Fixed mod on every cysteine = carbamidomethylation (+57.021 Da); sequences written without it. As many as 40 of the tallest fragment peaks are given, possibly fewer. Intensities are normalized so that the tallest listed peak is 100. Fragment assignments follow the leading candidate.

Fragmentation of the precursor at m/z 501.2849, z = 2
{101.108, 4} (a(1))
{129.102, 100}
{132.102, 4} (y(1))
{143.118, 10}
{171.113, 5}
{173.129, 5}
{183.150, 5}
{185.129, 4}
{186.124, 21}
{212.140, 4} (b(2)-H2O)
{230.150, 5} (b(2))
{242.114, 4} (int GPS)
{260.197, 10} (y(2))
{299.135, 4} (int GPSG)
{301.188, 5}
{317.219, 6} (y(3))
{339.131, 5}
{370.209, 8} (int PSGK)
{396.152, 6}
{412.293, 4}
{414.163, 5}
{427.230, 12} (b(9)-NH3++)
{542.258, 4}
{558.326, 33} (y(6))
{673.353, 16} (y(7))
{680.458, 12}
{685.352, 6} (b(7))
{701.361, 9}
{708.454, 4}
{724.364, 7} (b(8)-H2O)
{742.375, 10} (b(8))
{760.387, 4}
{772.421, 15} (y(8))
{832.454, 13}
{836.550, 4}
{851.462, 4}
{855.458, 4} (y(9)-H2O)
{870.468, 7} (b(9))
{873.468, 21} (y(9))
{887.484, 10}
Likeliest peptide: KTVDGPSGKL
Confidence: almost certain
Formula: C43H76N12O15
Precursor error: -0.1 ppm
Measured neutral mass: 1000.555 Da
Peptide ends: one end was not made by the enzyme

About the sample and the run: The sample derives from Caenorhabditis elegans. The peptides come from proteins digested with chymotrypsin.